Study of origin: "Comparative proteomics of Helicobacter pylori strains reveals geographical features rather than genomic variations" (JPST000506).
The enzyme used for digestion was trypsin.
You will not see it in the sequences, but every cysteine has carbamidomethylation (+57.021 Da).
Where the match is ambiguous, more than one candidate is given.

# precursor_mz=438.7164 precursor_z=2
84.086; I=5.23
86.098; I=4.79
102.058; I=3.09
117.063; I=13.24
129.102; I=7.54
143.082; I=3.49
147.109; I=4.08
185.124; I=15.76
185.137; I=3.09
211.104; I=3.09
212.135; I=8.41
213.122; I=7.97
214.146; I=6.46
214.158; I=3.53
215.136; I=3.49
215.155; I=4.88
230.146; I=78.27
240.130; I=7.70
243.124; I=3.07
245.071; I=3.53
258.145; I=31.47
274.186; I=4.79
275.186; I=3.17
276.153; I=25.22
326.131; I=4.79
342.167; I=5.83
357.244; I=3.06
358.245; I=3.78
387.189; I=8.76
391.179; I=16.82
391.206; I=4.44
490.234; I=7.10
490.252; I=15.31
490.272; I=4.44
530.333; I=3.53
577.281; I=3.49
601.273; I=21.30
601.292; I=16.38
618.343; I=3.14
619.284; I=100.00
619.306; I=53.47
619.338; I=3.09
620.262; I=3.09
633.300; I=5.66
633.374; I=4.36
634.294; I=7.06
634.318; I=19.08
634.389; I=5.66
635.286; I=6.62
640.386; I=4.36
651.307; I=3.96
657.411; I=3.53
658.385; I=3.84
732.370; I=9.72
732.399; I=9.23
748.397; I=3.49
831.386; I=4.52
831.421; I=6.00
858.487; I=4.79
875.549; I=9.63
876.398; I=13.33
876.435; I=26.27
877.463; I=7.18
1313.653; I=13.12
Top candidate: EKEVDEK, favoured
Neutral mass: 875.418 Da
Fragment matches: y2+ = 276.153, y3+ = 391.179, y4+ = 490.252, y5+ = 619.284, b2+ = 258.145, b3+ = 387.189, b5+ = 601.292, y1-H2O+ = 129.102, b2-H2O+ = 240.130, a2+ = 230.146, p+ = 876.435